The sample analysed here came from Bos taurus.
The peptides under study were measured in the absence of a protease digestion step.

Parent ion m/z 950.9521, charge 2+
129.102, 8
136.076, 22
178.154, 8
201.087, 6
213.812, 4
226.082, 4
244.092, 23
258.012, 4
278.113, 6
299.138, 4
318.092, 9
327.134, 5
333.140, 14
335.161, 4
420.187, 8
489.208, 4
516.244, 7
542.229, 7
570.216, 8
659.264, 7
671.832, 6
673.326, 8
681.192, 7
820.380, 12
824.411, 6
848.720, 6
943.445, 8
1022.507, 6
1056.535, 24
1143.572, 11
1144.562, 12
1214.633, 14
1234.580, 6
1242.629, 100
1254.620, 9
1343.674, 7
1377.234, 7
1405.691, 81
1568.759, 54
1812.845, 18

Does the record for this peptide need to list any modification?
Negative.

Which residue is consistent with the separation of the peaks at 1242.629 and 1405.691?
The match is tyrosine (Y): gap 163.062, residue mass 163.063.

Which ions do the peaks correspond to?
- 333.14: y3
- 659.26: y5
- 671.83: y11^2
- 318.09: b3
- 943.45: b8
- 1056.54: b9
- 1242.63: b11
- 1405.69: b12
- 1568.76: b13
- 201.09: y2-H2O
- 1214.63: a11
- 226.08: int(NE-H2O)
- 244.09: int(NE)
- 278.11: int(YN)
- 299.14: int(YY-CO)
- 327.13: int(YY)
- 570.22: int(YYNE)
- 136.08: imm(Y)

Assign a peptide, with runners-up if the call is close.
#1 DSDLQLDRISVYYNEA	0.99

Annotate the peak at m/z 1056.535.
That's b9 at m/z 1056.535, in other words the first 9 residues (DSDLQLDRI), charge 1+.

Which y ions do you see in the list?
y3, y5 and y11.